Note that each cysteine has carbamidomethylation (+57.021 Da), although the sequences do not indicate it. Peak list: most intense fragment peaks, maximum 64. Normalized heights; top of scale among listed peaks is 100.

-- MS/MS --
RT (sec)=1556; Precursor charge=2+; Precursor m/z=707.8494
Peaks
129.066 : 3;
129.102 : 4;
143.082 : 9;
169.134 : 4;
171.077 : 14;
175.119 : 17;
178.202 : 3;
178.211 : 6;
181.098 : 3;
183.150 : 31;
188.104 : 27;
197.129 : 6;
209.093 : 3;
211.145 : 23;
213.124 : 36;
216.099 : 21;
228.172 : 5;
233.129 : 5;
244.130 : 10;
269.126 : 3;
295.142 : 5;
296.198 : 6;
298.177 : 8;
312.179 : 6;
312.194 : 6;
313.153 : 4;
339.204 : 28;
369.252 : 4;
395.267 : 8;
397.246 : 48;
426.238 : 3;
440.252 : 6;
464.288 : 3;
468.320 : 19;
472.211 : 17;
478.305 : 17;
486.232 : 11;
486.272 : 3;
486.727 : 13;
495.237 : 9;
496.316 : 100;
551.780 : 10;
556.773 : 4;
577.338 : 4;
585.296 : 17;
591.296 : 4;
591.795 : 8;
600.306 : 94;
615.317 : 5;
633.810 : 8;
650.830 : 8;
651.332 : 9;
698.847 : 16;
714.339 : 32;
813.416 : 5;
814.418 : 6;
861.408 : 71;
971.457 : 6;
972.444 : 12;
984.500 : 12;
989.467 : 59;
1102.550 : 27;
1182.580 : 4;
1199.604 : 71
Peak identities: 600.306 (y9++) | 861.408 (y6+) | 1199.604 (y9+) | 989.467 (y7+) | 714.339 (y5+) | 183.150 (int(PL-CO)) | 339.204 (int(PLQ)) | 188.104 (a2+) | 1102.550 (y8+) | 211.145 (int(PL)) | 216.099 (b2+) | 175.119 (y1+) | 585.296 (y4+) | 472.211 (y3+) | 698.847 (precursor-H2O++) | 486.727 (y7-NH3++) | 972.444 (y7-NH3+) | 486.232 (y7-H2O++) | 551.780 (y8++) | 495.237 (y7++) | 651.332 (y10++ M+1) | 650.830 (y10++) | 591.795 (y9-NH3++) | 971.457 (y7-H2O+) | 312.179 (y2+) | 440.252 (int(TPLQ)) | 312.194 (int(TPL)) | 295.142 (b3-H2O+) | 615.317 (int(PLQFE)) | 1182.580 (y9-NH3+) | 591.296 (y9-H2O++) | 313.153 (b3+) | 426.238 (b4+) | 486.272 (int(PLQF))
Suggested sequence: NTPLQFELCHR 99%
PTMs: only the fixed ones; Chemical formula: C61H95N19O18S; Calculated monoisotopic mass: 1413.6823 Da; Intensity explained: 65%; Bonds covered: 10 of 10; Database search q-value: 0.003; Protein match: Histone-lysine N-methyltransferase SETD5 (SETD5, Q9C0A6); Protein positions: 902-912; Neutral mass: 1413.684 Da

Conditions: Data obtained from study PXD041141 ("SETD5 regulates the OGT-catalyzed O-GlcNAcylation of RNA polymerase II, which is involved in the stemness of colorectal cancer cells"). Source species: Homo sapiens. The protease here was trypsin. Instrument: Orbitrap Fusion Lumos; fragmentation: HCD.